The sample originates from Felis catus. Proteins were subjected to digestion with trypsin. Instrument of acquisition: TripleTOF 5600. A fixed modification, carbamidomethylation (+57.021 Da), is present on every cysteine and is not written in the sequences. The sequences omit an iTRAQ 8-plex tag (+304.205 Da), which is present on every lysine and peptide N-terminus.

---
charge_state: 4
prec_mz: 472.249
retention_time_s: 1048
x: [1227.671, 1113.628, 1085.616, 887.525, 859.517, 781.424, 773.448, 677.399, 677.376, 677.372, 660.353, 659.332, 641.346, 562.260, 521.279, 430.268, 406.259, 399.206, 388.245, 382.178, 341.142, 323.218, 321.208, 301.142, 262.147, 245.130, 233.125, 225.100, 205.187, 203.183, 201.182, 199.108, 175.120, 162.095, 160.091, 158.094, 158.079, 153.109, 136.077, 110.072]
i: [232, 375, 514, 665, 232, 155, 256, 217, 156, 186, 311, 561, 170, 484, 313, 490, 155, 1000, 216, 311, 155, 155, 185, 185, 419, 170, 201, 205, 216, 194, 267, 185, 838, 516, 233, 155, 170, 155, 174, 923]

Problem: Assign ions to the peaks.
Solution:
imm H: 110.07
imm Y: 136.08
y1-NH3: 158.09
y1: 175.12
HS internal: 225.10
y2: 262.15
y3-NH3: 382.18
y3: 399.21
b1: 406.26
b2: 521.28
y5: 659.33
b3-NH3: 660.35
b3: 677.40
b5: 887.53
b7: 1113.63
b8: 1227.67

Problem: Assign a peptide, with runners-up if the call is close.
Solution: TDRPLPENPYHSR
How sure: confident, 99%